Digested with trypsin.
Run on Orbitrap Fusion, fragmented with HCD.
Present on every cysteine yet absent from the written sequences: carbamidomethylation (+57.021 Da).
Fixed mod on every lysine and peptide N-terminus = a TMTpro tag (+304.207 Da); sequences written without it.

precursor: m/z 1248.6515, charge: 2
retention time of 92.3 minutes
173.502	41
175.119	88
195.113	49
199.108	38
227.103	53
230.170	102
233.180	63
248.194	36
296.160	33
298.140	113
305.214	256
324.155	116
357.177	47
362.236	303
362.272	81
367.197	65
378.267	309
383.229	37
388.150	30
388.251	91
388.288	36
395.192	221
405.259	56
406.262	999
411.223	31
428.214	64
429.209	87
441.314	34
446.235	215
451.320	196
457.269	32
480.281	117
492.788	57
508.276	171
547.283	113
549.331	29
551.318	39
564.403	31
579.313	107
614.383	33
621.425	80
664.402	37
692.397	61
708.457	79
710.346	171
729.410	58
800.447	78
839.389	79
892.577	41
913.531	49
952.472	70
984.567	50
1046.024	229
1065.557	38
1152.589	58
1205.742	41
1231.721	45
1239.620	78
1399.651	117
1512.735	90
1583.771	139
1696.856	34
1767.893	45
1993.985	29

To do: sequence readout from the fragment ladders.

The precursor's neutral mass is 2495.288 Da, given m/z 1248.6515 and charge 2+.

y ions read from the C-terminal end; the starting point is water plus a proton (19.018):
y1 175.119: +156.101 = R
y ion 446.235: +271.116 = tentatively D + R, order unknown
y ion 547.283: +101.048 = T
y ion 710.346: +163.063 = Y
y ion 839.389: +129.043 = E
y ion 952.472: +113.083 = L/I
y ion 1065.557: +113.085 = L/I
y ion 1152.589: +87.032 = S
y ion 1239.620: +87.031 = S
y ion 1399.651: +160.031 = C(+57.02)
y ion 1512.735: +113.084 = L/I
y ion 1583.771: +71.036 = A
y ion 1696.856: +113.085 = L/I
y ion 1767.893: +71.037 = A
y ion 1993.985: +226.092 = tentatively E + P, order unknown
End of the y ladder to MH+: 502.31 = tentatively P + T, after taking off the terminal +304.21, order unknown

b series, read from the N-terminus, beginning at a proton (1.007):
b1 406.262: +405.255 = T with the terminal +304.21
b ion 729.410: +323.148 = tentatively H + W, order unknown
b ion 800.447: +71.037 = A
b ion 913.531: +113.084 = L/I
b ion 984.567: +71.036 = A

From b 406.262, y 1993.985 and the neutral mass: 97.06 = P

These singly charged ions give only part of the sequence: TP[gap 226.092]ALALCSSLLEYT[gap 271.116]R. Leu and Ile weigh the same, so both are written L.

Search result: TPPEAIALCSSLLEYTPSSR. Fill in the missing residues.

PE weighs 226.095, for the gap of 226.092.
PSS weighs 271.117, for the gap of 271.116.
The whole peptide comes to 2495.290 Da, against 2495.288 measured.

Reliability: 99%
Labelled peaks:
y1	175.119
PP internal	195.113
TP internal	199.108
PE internal	227.103
PEA internal	298.140
tag ion	305.214
PPE internal	324.155
a1	378.267
PPEA internal	395.192
b1	406.262
PEAI internal	411.223
y4-NH3	429.209
y4	446.235
PPEAI internal	508.276
y5	547.283
PPEAIA internal	579.313
y6	710.346
b4	729.410
b5	800.447
y7	839.389
b6	913.531
y8	952.472
b7	984.567
y19(2+)	1046.024
y9	1065.557
y10	1152.589
y11	1239.620
y12	1399.651
y13	1512.735
y14	1583.771
y15	1696.856
y16	1767.893
y18	1993.985